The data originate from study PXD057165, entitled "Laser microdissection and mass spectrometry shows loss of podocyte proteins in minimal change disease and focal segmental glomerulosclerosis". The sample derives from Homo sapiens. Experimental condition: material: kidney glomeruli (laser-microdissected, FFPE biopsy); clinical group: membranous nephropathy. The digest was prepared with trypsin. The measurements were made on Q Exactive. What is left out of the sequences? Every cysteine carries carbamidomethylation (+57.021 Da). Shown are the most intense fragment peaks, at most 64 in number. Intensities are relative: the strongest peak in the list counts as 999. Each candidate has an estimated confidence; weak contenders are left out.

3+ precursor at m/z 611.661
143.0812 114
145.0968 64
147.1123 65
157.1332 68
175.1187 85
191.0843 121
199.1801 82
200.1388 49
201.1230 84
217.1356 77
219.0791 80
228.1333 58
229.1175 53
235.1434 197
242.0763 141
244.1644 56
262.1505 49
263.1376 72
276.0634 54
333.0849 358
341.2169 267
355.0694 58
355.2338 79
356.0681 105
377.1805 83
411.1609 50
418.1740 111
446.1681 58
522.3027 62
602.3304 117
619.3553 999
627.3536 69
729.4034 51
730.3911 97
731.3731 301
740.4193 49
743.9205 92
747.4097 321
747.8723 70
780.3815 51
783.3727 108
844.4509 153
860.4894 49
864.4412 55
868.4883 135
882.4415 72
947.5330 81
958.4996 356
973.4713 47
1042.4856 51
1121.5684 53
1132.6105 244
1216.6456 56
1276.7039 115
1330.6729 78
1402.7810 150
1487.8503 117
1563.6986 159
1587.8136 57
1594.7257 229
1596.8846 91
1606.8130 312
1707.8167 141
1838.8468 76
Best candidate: SMQP[+15.9949]LKGQSIQPFISR (very strong, 99%)
Mods: oxidation on P4
Elemental formula: C80H133N23O24S
Monoisotopic mass: 1831.9615 Da
Intensity explained: 33%
Bonds covered: 10 of 15
Protein match: Collagen alpha-5(IV) chain (COL4A5, P29400)
Protein positions: 1548-1563
Taxon: Homo sapiens
Neutral mass: 1831.961 Da
Specificity: one end was not made by the enzyme
Residues the ladder does not order: S1-M2, P4-K6, G7-Q8, F13-I14
Marked peaks:
175.1187 y1
191.0843 a2
219.0791 b2
262.1505 y2
355.2338 internal P[+15.9949]LK
522.3027 y4
602.3304 y5-NH3
619.3553 y5
729.4034 y6-H2O
730.3911 y6-NH3
743.9205 y13^2+
747.4097 y6
860.4894 y7
947.5330 y8
973.4713 b9
1132.6105 y10
1596.8846 y14-H2O